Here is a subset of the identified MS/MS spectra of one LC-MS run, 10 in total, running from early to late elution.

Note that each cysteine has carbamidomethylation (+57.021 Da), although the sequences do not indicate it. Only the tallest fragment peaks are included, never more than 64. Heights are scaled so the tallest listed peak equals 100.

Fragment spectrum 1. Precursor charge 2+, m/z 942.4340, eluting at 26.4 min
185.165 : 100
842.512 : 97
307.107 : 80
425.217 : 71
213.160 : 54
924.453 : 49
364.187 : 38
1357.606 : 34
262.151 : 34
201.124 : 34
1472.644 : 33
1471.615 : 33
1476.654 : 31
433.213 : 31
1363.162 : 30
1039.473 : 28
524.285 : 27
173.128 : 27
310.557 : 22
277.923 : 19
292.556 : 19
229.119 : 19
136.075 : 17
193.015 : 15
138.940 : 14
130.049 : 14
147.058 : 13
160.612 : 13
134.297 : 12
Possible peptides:
  IVEADTSEDQSNAVYSR	strong, 90%
Theoretical neutral mass: 1882.8545 Da
Precursor error: -0.5 ppm
Share of listed intensity explained: 46%
Bonds covered: 7 of 16
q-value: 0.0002
Residues whose order the peaks leave open: I1-V2, E3-A4, D5-E8, Q10-A13, S16-R17
Matched peaks:
185.165 : 100 <a2>
842.512 : 97 <?>
307.107 : 80 <?>
425.217 : 71 <y3>
213.160 : 54 <b2>
924.453 : 49 <y8>
364.187 : 38 <?>
1357.606 : 34 <?>
262.151 : 34 <y2>
201.124 : 34 <int. VE-28>
1472.644 : 33 <?>
1471.615 : 33 <y13>
1476.654 : 31 <?>
433.213 : 31 <?>
1363.162 : 30 <?>
1039.473 : 28 <y9>
524.285 : 27 <y4>
173.128 : 27 <?>
310.557 : 22 <?>
277.923 : 19 <?>
292.556 : 19 <?>
229.119 : 19 <int. VE>
136.075 : 17 <immonium Y>
193.015 : 15 <?>
138.940 : 14 <?>
130.049 : 14 <?>
147.058 : 13 <?>
160.612 : 13 <?>
134.297 : 12 <?>

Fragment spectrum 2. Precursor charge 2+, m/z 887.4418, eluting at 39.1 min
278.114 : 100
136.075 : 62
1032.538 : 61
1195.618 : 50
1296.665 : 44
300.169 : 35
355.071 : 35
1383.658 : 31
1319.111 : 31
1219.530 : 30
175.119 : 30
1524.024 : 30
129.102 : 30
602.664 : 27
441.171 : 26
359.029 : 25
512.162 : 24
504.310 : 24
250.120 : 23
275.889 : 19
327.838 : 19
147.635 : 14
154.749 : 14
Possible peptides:
  YNLSTYQQTATLNTR	strong, 90%
Theoretical neutral mass: 1772.8693 Da
Precursor error: -0.2 ppm
Share of listed intensity explained: 47%
Bonds covered: 5 of 14
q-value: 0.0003
Residues whose order the peaks leave open: Y1-N2, L3-S4, Q7-T14
Matched peaks:
278.114 : 100 <b2>
136.075 : 62 <immonium Y>
1032.538 : 61 <y9>
1195.618 : 50 <y10>
1296.665 : 44 <y11>
300.169 : 35 <?>
355.071 : 35 <?>
1383.658 : 31 <?>
1319.111 : 31 <?>
1219.530 : 30 <?>
175.119 : 30 <y1>
1524.024 : 30 <?>
129.102 : 30 <?>
602.664 : 27 <?>
441.171 : 26 <?>
359.029 : 25 <?>
512.162 : 24 <?>
504.310 : 24 <?>
250.120 : 23 <a2>
275.889 : 19 <?>
327.838 : 19 <?>
147.635 : 14 <?>
154.749 : 14 <?>

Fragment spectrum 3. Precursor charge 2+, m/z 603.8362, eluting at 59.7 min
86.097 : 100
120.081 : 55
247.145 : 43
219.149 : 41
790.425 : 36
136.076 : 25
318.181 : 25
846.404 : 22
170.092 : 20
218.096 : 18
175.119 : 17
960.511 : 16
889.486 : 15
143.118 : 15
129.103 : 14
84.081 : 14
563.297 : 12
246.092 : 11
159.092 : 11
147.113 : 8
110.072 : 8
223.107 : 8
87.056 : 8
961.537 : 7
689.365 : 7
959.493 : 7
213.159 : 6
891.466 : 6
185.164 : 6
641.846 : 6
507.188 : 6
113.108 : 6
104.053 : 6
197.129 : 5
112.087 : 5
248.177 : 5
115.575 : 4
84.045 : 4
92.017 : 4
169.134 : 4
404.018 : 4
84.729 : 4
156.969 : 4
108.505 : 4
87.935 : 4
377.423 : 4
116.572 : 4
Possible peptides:
  VFAVGGLGSIMR	strong, 90%
Theoretical neutral mass: 1205.6591 Da
Precursor error: -1.0 ppm
Share of listed intensity explained: 53%
Bonds covered: 5 of 11
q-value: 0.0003
Residues whose order the peaks leave open: V1-F2, G5-L7, G8-M11
Matched peaks:
86.097 : 100 <immonium L/I>
120.081 : 55 <immonium F>
247.145 : 43 <b2>
219.149 : 41 <a2>
790.425 : 36 <y8>
136.076 : 25 <?>
318.181 : 25 <b3>
846.404 : 22 <?>
170.092 : 20 <?>
218.096 : 18 <?>
175.119 : 17 <y1>
960.511 : 16 <?>
889.486 : 15 <y9>
143.118 : 15 <?>
129.103 : 14 <?>
84.081 : 14 <?>
563.297 : 12 <y5>
246.092 : 11 <?>
159.092 : 11 <?>
147.113 : 8 <?>
110.072 : 8 <?>
223.107 : 8 <?>
87.056 : 8 <?>
961.537 : 7 <?>
689.365 : 7 <?>
959.493 : 7 <?>
213.159 : 6 <?>
891.466 : 6 <?>
185.164 : 6 <?>
641.846 : 6 <?>
507.188 : 6 <?>
113.108 : 6 <?>
104.053 : 6 <immonium M>
197.129 : 5 <?>
112.087 : 5 <immonium R-17>
248.177 : 5 <?>
115.575 : 4 <?>
84.045 : 4 <?>
92.017 : 4 <?>
169.134 : 4 <?>
404.018 : 4 <?>
84.729 : 4 <?>
156.969 : 4 <?>
108.505 : 4 <?>
87.935 : 4 <?>
377.423 : 4 <?>
116.572 : 4 <?>

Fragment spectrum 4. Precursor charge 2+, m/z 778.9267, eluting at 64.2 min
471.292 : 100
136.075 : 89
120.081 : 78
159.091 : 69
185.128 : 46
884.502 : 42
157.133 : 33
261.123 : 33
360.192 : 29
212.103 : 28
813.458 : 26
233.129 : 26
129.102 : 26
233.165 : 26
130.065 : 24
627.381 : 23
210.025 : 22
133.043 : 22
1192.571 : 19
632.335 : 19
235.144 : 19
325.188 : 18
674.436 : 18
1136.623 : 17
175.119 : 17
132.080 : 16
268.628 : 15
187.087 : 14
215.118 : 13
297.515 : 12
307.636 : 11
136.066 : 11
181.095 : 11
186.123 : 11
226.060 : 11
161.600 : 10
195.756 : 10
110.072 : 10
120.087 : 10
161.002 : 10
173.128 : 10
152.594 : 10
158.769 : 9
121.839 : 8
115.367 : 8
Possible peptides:
  IAEPYVAWGVPNLK	strong, 90%
Theoretical neutral mass: 1555.8399 Da
Precursor error: -0.7 ppm
Share of listed intensity explained: 46%
Bonds covered: 5 of 13
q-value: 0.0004
Residues whose order the peaks leave open: I1-A2, E3-V6, G9-V10, P11-K14
Matched peaks:
471.292 : 100 <y4>
136.075 : 89 <immonium Y>
120.081 : 78 <?>
159.091 : 69 <immonium W>
185.128 : 46 <b2>
884.502 : 42 <y8>
157.133 : 33 <a2>
261.123 : 33 <?>
360.192 : 29 <int. PYV>
212.103 : 28 <?>
813.458 : 26 <y7>
233.129 : 26 <?>
129.102 : 26 <y1-18>
233.165 : 26 <?>
130.065 : 24 <?>
627.381 : 23 <y6>
210.025 : 22 <?>
133.043 : 22 <?>
1192.571 : 19 <?>
632.335 : 19 <?>
235.144 : 19 <?>
325.188 : 18 <int. PNL>
674.436 : 18 <?>
1136.623 : 17 <?>
175.119 : 17 <?>
132.080 : 16 <?>
268.628 : 15 <?>
187.087 : 14 <?>
215.118 : 13 <?>
297.515 : 12 <?>
307.636 : 11 <?>
136.066 : 11 <?>
181.095 : 11 <?>
186.123 : 11 <?>
226.060 : 11 <?>
161.600 : 10 <?>
195.756 : 10 <?>
110.072 : 10 <?>
120.087 : 10 <?>
161.002 : 10 <?>
173.128 : 10 <?>
152.594 : 10 <?>
158.769 : 9 <?>
121.839 : 8 <?>
115.367 : 8 <?>

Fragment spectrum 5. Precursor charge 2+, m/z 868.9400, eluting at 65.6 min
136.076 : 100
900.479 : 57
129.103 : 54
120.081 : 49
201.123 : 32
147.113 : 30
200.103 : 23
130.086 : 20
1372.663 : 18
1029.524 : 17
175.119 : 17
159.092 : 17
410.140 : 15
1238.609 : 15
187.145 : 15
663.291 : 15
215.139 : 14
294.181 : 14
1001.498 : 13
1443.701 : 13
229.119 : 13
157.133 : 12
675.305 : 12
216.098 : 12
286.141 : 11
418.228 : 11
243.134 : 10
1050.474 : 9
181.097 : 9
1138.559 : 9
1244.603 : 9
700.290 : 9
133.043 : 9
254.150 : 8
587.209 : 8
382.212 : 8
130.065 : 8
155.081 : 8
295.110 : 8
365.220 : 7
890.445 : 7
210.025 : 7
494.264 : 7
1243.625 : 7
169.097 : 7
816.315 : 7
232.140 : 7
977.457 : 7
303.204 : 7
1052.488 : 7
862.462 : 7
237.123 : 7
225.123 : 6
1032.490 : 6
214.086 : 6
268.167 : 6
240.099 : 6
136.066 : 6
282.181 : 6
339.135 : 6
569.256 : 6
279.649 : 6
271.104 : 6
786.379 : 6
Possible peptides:
  DISEVTRAELEEAFK	strong, 90%
Theoretical neutral mass: 1735.8628 Da
Precursor error: +1.5 ppm
Share of listed intensity explained: 31%
Bonds covered: 6 of 14
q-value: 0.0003
Residues whose order the peaks leave open: D1-I2, S3-E9, L10-E11
Matched peaks:
136.076 : 100 <?>
900.479 : 57 <?>
129.103 : 54 <y1-18>
120.081 : 49 <immonium F>
201.123 : 32 <a2>
147.113 : 30 <y1>
200.103 : 23 <?>
130.086 : 20 <y1-17>
1372.663 : 18 <b12>
1029.524 : 17 <?>
175.119 : 17 <?>
159.092 : 17 <?>
410.140 : 15 <?>
1238.609 : 15 <?>
187.145 : 15 <?>
663.291 : 15 <?>
215.139 : 14 <?>
294.181 : 14 <y2>
1001.498 : 13 <b9>
1443.701 : 13 <b13>
229.119 : 13 <b2>
157.133 : 12 <?>
675.305 : 12 <?>
216.098 : 12 <?>
286.141 : 11 <?>
418.228 : 11 <?>
243.134 : 10 <?>
1050.474 : 9 <?>
181.097 : 9 <?>
1138.559 : 9 <?>
1244.603 : 9 <?>
700.290 : 9 <?>
133.043 : 9 <?>
254.150 : 8 <?>
587.209 : 8 <?>
382.212 : 8 <?>
130.065 : 8 <?>
155.081 : 8 <?>
295.110 : 8 <?>
365.220 : 7 <y3>
890.445 : 7 <?>
210.025 : 7 <?>
494.264 : 7 <y4>
1243.625 : 7 <b11>
169.097 : 7 <?>
816.315 : 7 <?>
232.140 : 7 <?>
977.457 : 7 <?>
303.204 : 7 <?>
1052.488 : 7 <?>
862.462 : 7 <?>
237.123 : 7 <?>
225.123 : 6 <?>
1032.490 : 6 <?>
214.086 : 6 <?>
268.167 : 6 <?>
240.099 : 6 <?>
136.066 : 6 <?>
282.181 : 6 <?>
339.135 : 6 <?>
569.256 : 6 <?>
279.649 : 6 <?>
271.104 : 6 <?>
786.379 : 6 <?>

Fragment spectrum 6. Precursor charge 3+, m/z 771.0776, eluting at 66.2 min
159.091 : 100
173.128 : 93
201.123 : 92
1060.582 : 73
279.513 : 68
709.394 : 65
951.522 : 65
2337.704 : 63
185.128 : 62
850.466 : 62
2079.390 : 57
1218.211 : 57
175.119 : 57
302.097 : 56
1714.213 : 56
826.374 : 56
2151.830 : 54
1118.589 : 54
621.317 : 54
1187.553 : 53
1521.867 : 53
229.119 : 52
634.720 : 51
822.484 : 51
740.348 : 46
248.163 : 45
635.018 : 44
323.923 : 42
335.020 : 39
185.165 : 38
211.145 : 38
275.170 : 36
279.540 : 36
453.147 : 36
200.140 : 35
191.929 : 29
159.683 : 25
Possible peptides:
  ALTSGEKPYITAQELYANLTK	strong, 90%
Theoretical neutral mass: 2310.2107 Da
Precursor error: +0.1 ppm
Share of listed intensity explained: 18%
Bonds covered: 6 of 20
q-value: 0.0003
Residues whose order the peaks leave open: A1-L2, T3-I10, T11-Q13, Y16-L19, T20-K21
Matched peaks:
159.091 : 100 <?>
173.128 : 93 <?>
201.123 : 92 <?>
1060.582 : 73 <b10>
279.513 : 68 <?>
709.394 : 65 <y6>
951.522 : 65 <y8>
2337.704 : 63 <?>
185.128 : 62 <b2>
850.466 : 62 <?>
2079.390 : 57 <?>
1218.211 : 57 <?>
175.119 : 57 <?>
302.097 : 56 <?>
1714.213 : 56 <?>
826.374 : 56 <?>
2151.830 : 54 <?>
1118.589 : 54 <?>
621.317 : 54 <?>
1187.553 : 53 <?>
1521.867 : 53 <?>
229.119 : 52 <?>
634.720 : 51 <?>
822.484 : 51 <y7>
740.348 : 46 <?>
248.163 : 45 <y2>
635.018 : 44 <?>
323.923 : 42 <?>
335.020 : 39 <?>
185.165 : 38 <?>
211.145 : 38 <?>
275.170 : 36 <?>
279.540 : 36 <?>
453.147 : 36 <?>
200.140 : 35 <?>
191.929 : 29 <?>
159.683 : 25 <?>

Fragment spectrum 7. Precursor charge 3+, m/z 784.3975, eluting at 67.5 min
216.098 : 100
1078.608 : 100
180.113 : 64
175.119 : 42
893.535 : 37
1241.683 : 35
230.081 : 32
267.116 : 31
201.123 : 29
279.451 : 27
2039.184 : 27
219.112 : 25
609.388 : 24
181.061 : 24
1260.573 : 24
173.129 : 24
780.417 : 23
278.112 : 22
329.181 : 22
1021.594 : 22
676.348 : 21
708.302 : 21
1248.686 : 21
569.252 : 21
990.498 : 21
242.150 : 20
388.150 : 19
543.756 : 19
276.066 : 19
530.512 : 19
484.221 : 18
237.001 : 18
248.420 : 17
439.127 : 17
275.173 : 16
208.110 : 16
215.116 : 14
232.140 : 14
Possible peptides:
  SQIQEFVDYYGGAGVQHIAIR	strong, 90%
Theoretical neutral mass: 2350.1706 Da
Precursor error: +0.0 ppm
Share of listed intensity explained: 40%
Bonds covered: 8 of 20
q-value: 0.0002
Residues whose order the peaks leave open: S1-Q2, Q4-Y9, G12-A13, G14-Q16, H17-I20
Matched peaks:
216.098 : 100 <b2>
1078.608 : 100 <y11>
180.113 : 64 <?>
175.119 : 42 <y1>
893.535 : 37 <y8>
1241.683 : 35 <y12>
230.081 : 32 <?>
267.116 : 31 <?>
201.123 : 29 <?>
279.451 : 27 <?>
2039.184 : 27 <?>
219.112 : 25 <?>
609.388 : 24 <y5>
181.061 : 24 <?>
1260.573 : 24 <?>
173.129 : 24 <?>
780.417 : 23 <?>
278.112 : 22 <int. YGG>
329.181 : 22 <b3>
1021.594 : 22 <y10>
676.348 : 21 <?>
708.302 : 21 <?>
1248.686 : 21 <?>
569.252 : 21 <b5-17>
990.498 : 21 <?>
242.150 : 20 <?>
388.150 : 19 <?>
543.756 : 19 <?>
276.066 : 19 <?>
530.512 : 19 <?>
484.221 : 18 <?>
237.001 : 18 <?>
248.420 : 17 <?>
439.127 : 17 <?>
275.173 : 16 <?>
208.110 : 16 <?>
215.116 : 14 <?>
232.140 : 14 <?>

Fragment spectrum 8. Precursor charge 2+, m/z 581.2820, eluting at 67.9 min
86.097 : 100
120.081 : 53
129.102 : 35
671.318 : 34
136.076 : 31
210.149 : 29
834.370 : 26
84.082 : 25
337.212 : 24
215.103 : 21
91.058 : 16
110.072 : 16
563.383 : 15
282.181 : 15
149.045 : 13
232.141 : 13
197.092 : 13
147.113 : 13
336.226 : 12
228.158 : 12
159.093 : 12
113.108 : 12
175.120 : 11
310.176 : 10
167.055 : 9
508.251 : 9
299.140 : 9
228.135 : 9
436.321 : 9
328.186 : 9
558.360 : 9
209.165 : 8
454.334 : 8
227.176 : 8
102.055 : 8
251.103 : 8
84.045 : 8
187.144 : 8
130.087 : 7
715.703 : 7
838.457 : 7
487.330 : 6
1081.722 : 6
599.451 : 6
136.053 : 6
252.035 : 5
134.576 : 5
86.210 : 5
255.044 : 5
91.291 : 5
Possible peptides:
  [Acetyl]-ATLYYFEGR	very strong, 99%
Theoretical neutral mass: 1160.5502 Da
Precursor error: -0.7 ppm
Share of listed intensity explained: 46%
Bonds covered: 6 of 8
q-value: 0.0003
Residues whose order the peaks leave open: A1-T2, F6-E7
Matched peaks:
86.097 : 100 <immonium L/I>
120.081 : 53 <immonium F>
129.102 : 35 <?>
671.318 : 34 <y5>
136.076 : 31 <immonium Y>
210.149 : 29 <?>
834.370 : 26 <y6>
84.082 : 25 <?>
337.212 : 24 <?>
215.103 : 21 <b2>
91.058 : 16 <?>
110.072 : 16 <?>
563.383 : 15 <?>
282.181 : 15 <?>
149.045 : 13 <?>
232.141 : 13 <y2>
197.092 : 13 <b2-18>
147.113 : 13 <?>
336.226 : 12 <?>
228.158 : 12 <?>
159.093 : 12 <?>
113.108 : 12 <?>
175.120 : 11 <y1>
310.176 : 10 <b3-18>
167.055 : 9 <?>
508.251 : 9 <y4>
299.140 : 9 <?>
228.135 : 9 <?>
436.321 : 9 <?>
328.186 : 9 <b3>
558.360 : 9 <?>
209.165 : 8 <?>
454.334 : 8 <?>
227.176 : 8 <?>
102.055 : 8 <immonium E>
251.103 : 8 <?>
84.045 : 8 <immonium E-18>
187.144 : 8 <?>
130.087 : 7 <?>
715.703 : 7 <?>
838.457 : 7 <?>
487.330 : 6 <?>
1081.722 : 6 <?>
599.451 : 6 <?>
136.053 : 6 <?>
252.035 : 5 <?>
134.576 : 5 <?>
86.210 : 5 <?>
255.044 : 5 <?>
91.291 : 5 <?>

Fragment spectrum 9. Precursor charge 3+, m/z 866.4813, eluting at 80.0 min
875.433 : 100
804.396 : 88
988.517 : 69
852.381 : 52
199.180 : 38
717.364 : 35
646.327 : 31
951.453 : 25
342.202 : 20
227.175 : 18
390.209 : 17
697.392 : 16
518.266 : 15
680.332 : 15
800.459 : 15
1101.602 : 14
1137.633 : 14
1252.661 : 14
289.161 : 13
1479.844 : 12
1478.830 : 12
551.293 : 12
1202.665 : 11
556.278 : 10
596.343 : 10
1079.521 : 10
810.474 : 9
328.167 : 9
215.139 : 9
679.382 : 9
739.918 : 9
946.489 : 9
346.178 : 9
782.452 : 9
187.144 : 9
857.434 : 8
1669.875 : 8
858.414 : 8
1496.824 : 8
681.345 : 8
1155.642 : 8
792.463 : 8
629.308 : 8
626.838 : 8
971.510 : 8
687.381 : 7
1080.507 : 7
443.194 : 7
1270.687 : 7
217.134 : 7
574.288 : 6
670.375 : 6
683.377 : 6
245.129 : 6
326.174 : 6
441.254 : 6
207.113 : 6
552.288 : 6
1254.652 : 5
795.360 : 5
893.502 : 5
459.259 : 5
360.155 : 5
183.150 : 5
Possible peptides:
  IIDPFTIKPIDAATIIASAQQTGGR	very strong, 99%
Theoretical neutral mass: 2596.4225 Da
Precursor error: -0.1 ppm
Share of listed intensity explained: 64%
Bonds covered: 13 of 24
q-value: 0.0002
Residues whose order the peaks leave open: P4-I7, P9-T14, G23-R25
Matched peaks:
875.433 : 100 <y9>
804.396 : 88 <y8>
988.517 : 69 <y10>
852.381 : 52 <?>
199.180 : 38 <a2>
717.364 : 35 <y7>
646.327 : 31 <y6>
951.453 : 25 <?>
342.202 : 20 <b3>
227.175 : 18 <b2>
390.209 : 17 <y4>
697.392 : 16 <?>
518.266 : 15 <y5>
680.332 : 15 <?>
800.459 : 15 <b7>
1101.602 : 14 <y11>
1137.633 : 14 <?>
1252.661 : 14 <?>
289.161 : 13 <y3>
1479.844 : 12 <b14-18 13C>
1478.830 : 12 <b14-18>
551.293 : 12 <?>
1202.665 : 11 <?>
556.278 : 10 <?>
596.343 : 10 <?>
1079.521 : 10 <?>
810.474 : 9 <?>
328.167 : 9 <int. PFT-18>
215.139 : 9 <int. TI>
679.382 : 9 <?>
739.918 : 9 <b14-18^2>
946.489 : 9 <?>
346.178 : 9 <int. PFT>
782.452 : 9 <b7-18>
187.144 : 9 <int. TI-28>
857.434 : 8 <?>
1669.875 : 8 <y17>
858.414 : 8 <y9-17>
1496.824 : 8 <b14>
681.345 : 8 <?>
1155.642 : 8 <?>
792.463 : 8 <?>
629.308 : 8 <y6-17>
626.838 : 8 <?>
971.510 : 8 <?>
687.381 : 7 <?>
1080.507 : 7 <?>
443.194 : 7 <?>
1270.687 : 7 <?>
217.134 : 7 <int. PF-28>
574.288 : 6 <?>
670.375 : 6 <?>
683.377 : 6 <?>
245.129 : 6 <int. PF>
326.174 : 6 <int. IDP>
441.254 : 6 <?>
207.113 : 6 <?>
552.288 : 6 <?>
1254.652 : 5 <?>
795.360 : 5 <?>
893.502 : 5 <?>
459.259 : 5 <int. PFTI>
360.155 : 5 <int. DPF>
183.150 : 5 <?>

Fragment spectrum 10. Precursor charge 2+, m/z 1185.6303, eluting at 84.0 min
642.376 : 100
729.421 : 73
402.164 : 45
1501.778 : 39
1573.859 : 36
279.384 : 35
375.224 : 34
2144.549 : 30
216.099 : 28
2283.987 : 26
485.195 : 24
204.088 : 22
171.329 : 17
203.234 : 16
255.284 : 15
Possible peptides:
  NTGEILGLAGCDLLTISPGLLDK	strong, 90%
Theoretical neutral mass: 2369.2512 Da
Precursor error: -2.2 ppm
Share of listed intensity explained: 59%
Bonds covered: 6 of 22
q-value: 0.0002
Residues whose order the peaks leave open: N1-T2, G3-E4, I5-A9, G10-I16, P18-L20, L21-K23
Matched peaks:
642.376 : 100 <y6>
729.421 : 73 <y7>
402.164 : 45 <b4>
1501.778 : 39 <y14>
1573.859 : 36 <?>
279.384 : 35 <?>
375.224 : 34 <y3>
2144.549 : 30 <?>
216.099 : 28 <b2>
2283.987 : 26 <?>
485.195 : 24 <?>
204.088 : 22 <?>
171.329 : 17 <?>
203.234 : 16 <?>
255.284 : 15 <?>

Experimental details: Organism: Elysia crispata. Mucus extracted in Tris/urea/SDS buffer, reduced, alkylated, acetone-precipitated; SDS-PAGE, in-gel trypsin digestion; nanoLC (EASY-Spray C18, 120 min gradient) on Q Exactive Orbitrap MS/MS. Sample details: material: mucus; time: adult. The proteins had been digested by trypsin. Which instrument and fragmentation? Q Exactive and HCD.